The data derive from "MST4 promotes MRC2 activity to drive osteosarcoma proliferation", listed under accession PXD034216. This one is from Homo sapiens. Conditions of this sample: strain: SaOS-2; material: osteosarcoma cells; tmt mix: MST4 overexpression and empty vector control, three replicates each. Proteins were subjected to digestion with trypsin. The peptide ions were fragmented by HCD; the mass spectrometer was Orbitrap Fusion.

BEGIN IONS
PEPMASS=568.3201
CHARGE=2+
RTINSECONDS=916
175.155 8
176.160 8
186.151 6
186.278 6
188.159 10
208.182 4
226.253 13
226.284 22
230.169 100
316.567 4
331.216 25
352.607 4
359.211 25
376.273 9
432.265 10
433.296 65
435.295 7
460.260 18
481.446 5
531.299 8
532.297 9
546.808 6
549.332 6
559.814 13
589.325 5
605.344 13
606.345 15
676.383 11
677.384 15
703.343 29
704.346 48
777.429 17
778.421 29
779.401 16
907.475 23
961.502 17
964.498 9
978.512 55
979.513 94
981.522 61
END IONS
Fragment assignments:
  376.27 y1 +K(tmt)
  433.30 y2 +G
  605.34 y4 +GD
  676.38 y5 +A
  777.43 y6 +T
  359.21 b1 +(tmt)-E
  460.26 b2 +T
  531.30 b3 +A
  703.34 b5 +GD
  331.22 a1
  432.27 a2
  559.81 prec-NH3(2+)
  230.17 intact tag
Peptide call: (tmt)-ETAGDGK(tmt) [0.98]
PTMs: a TMT 6/10/11-plex tag on the N-terminus and a TMT 6/10/11-plex tag on K7 | Molecular formula: C42[13C]8H84N10[15N]2O17 | Matched intensity: 40% | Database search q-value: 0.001 | Protein: Proliferation marker protein Ki-67 (MKI67, P46013) | Stretches of unproven order: G4-D5